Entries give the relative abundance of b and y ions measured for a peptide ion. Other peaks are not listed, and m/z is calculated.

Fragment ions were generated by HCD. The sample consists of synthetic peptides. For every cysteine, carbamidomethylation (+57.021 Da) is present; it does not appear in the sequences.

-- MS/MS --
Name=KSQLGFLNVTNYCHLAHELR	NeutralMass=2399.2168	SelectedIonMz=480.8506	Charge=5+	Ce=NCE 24
Product m/z;Int.;annotation
175.1190;3;y1+
229.1421;2;b4++
257.6528;5;b5++
277.6559;2;y4++
288.2030;9;y2+
331.1870;2;b6++
344.1928;11;b3+
369.7165;3;y6++
400.1977;3;y9+++
417.2456;3;y3+
438.2120;5;y10+++
438.2459;5;y7++
444.7505;2;b8++
457.2769;5;b4+
471.8946;31;y11+++
494.2847;2;b9++
504.9174;15;y12+++
514.2984;33;b5+
518.2613;12;y8++
542.9317;10;y13+++
554.3045;6;y4+
580.6264;4;y14+++
599.7929;23;y9++
625.3416;8;y5+
629.6492;2;y15+++
656.8144;34;y10++
661.3668;70;b6+
707.3383;100;y11++
738.4257;4;y6+
756.8724;14;y12++
763.3770;3;b13++
774.4509;9;b7+
813.8939;9;y13++
875.4846;4;y7+
888.4938;8;b8+
1035.5153;3;y8+

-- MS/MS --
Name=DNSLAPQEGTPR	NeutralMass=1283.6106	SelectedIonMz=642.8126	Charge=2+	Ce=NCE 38
Product m/z;Int.;annotation
175.1190;5;y1+
230.0771;34;b2+
272.1717;12;y2+
317.1092;23;b3+
373.2194;1;y3+
392.7010;10;y7++
430.2408;15;y4+
501.2303;1;b5+
559.2834;10;y5+
687.3420;8;y6+
784.3948;100;y7+
855.4319;39;y8+
968.5160;9;y9+
1055.5480;6;y10+

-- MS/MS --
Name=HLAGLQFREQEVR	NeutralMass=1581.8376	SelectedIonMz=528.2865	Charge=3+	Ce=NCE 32
Product m/z;Int.;annotation
175.1190;7;y1+
251.1503;28;b2+
274.1874;20;y2+
322.1874;1;b3+
492.2929;1;b5+
531.2885;2;y4+
546.2833;1;y8++
590.8147;1;b10++
602.8253;1;y9++
631.3360;13;y10++
655.3360;6;b11++
660.3311;2;y5+
666.8546;100;y11++
723.3966;51;y12++

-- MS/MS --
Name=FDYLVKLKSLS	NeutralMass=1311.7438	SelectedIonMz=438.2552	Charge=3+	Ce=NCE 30
Product m/z;Int.;annotation
106.0499;53;y1+
219.1339;31;y2+
263.1026;35;b2+
306.1660;7;y3+
338.2236;14;y6++
387.7578;15;y7++
426.1660;39;b3+
434.2609;28;y4+
444.2999;32;y8++
525.8315;58;y9++
539.2500;7;b4+
547.3450;42;y5+
547.8159;13;b9++
583.3450;100;y10++
675.4399;72;y6+
774.5084;58;y7+
887.5924;18;y8+

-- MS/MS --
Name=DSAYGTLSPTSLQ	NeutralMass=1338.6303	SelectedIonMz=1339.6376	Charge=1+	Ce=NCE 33
Product m/z;Int.;annotation
147.0764;12;y1+
203.0663;2;b2+
260.1605;5;y2+
274.1034;13;b3+
347.1925;7;y3+
437.1667;15;b4+
448.2402;4;y4+
494.1881;7;b5+
545.2930;100;y5+
595.2358;14;b6+
632.3250;28;y6+
708.3199;11;b7+
745.4091;2;y7+
795.3519;14;b8+
892.4047;2;b9+
903.4782;2;y9+
993.4524;2;b10+
1066.5415;1;y10+

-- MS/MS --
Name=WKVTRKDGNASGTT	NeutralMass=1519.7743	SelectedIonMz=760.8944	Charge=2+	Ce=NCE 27
Product m/z;Int.;annotation
120.0655;2;y1+
221.1132;5;y2+
315.1815;20;b2+
414.2500;8;b3+
436.2038;4;y5+
543.2961;5;b9++
578.8147;25;b10++
607.2682;4;y7+
622.3307;30;b11++
650.8415;30;b12++
667.8548;11;y13++
701.3653;100;b13++
799.4937;9;b6+
914.5207;22;b7+
1085.5851;8;b9+
1107.5389;13;y11+
1156.6222;9;b10+
1206.6073;30;y12+

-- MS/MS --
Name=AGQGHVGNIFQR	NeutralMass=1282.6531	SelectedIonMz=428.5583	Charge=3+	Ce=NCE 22
Product m/z;Int.;annotation
129.0659;18;b2+
175.1190;3;y1+
225.6266;8;y3++
257.1244;3;b3+
282.1686;6;y4++
303.1775;19;y2+
361.1725;6;b8++
417.7145;5;b9++
450.2459;69;y3+
485.7645;8;y8++
514.2752;42;y9++
550.2732;2;b6+
563.3300;9;y4+
578.3045;42;y10++
606.8152;100;y11++
677.3729;4;y5+
721.3376;29;b8+
734.3944;14;y6+
833.4628;6;y7+
834.4217;9;b9+

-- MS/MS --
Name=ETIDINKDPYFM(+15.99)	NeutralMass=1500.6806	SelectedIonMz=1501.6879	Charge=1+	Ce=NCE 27
Product m/z;Int.;annotation
313.1216;4;y2+
459.2086;10;b4+
572.2926;7;b5+
573.2377;21;y4+
686.3356;5;b6+
688.2647;6;y5+
814.4305;7;b7+
816.3597;14;y6+
929.4575;100;b8+
930.4026;18;y7+
1026.5103;3;b9+
1043.4867;9;y8+
1158.5135;5;y9+
1189.5735;11;b10+
1271.5977;2;y10+
1336.6420;20;b11+

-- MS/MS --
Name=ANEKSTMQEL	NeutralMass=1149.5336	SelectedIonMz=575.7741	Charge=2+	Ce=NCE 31
Product m/z;Int.;annotation
132.1019;100;y1+
186.0873;72;b2+
261.1445;22;y2+
315.1299;28;b3+
381.6762;16;b7++
443.2249;20;b4+
445.7055;14;b8++
510.2267;14;b9++
631.3046;40;b6+
762.3451;90;b7+
836.4182;16;y7+
890.4036;46;b8+
965.4608;22;y8+
1019.4462;28;b9+

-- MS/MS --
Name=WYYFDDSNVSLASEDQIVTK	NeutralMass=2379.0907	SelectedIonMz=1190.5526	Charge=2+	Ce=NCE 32
Product m/z;Int.;annotation
147.1128;14;y1+
248.1605;19;y2+
347.2289;15;y3+
350.1499;44;b2+
460.3130;6;y4+
513.2133;15;b3+
588.3715;11;y5+
703.3985;12;y6+
919.4731;23;y8+
990.5102;30;y9+
1103.5942;18;y10+
1190.6263;100;y11+
1289.6947;13;y12+
1490.7697;11;y14+
1605.7966;7;y15+
1720.8236;12;y16+
1867.8920;10;y17+

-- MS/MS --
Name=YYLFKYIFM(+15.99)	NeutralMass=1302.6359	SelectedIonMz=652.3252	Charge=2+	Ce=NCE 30
Product m/z;Int.;annotation
166.0532;56;y1+
313.1216;61;y2+
327.1339;100;b2+
426.2057;10;y3+
440.2180;17;b3+
587.2864;4;b4+
589.2690;19;y4+
715.3813;8;b5+
717.3640;32;y5+
864.4324;66;y6+
878.4447;10;b6+
977.5165;78;y7+
991.5287;9;b7+
1138.5972;2;b8+
1140.5798;12;y8+

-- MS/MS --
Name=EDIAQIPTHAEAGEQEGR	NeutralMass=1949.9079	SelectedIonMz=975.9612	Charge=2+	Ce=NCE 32
Product m/z;Int.;annotation
175.1190;2;y1+
232.1404;5;y2+
245.0768;11;b2+
358.1609;21;b3+
361.1830;2;y3+
429.1980;13;b4+
489.2416;4;y4+
542.2443;6;y10++
557.2566;20;b5+
592.7682;2;y11++
618.2842;1;y5+
641.2946;18;y12++
670.3406;5;b6+
675.3057;5;y6+
697.8366;7;y13++
746.3428;7;y7+
797.3844;3;y15++
853.9265;4;y16++
875.3854;7;y8+
946.4225;12;y9+
1083.4813;7;y10+
1184.5291;5;y11+
1205.5797;1;b11+
1281.5818;100;y12+
1394.6659;9;y13+
1522.7245;2;y14+
1593.7616;1;y15+

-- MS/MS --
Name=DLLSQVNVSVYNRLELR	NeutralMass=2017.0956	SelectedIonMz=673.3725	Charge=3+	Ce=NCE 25
Product m/z;Int.;annotation
229.1183;33;b2+
288.2030;3;y2+
342.2024;12;b3+
429.2344;3;b4+
531.8063;1;y8++
557.2930;4;b5+
575.3224;6;y9++
624.8566;1;y10++
656.3614;3;b6+
681.8781;20;y11++
731.4122;29;y12++
795.4415;26;y13++
838.9576;100;y14++
895.4996;43;y15++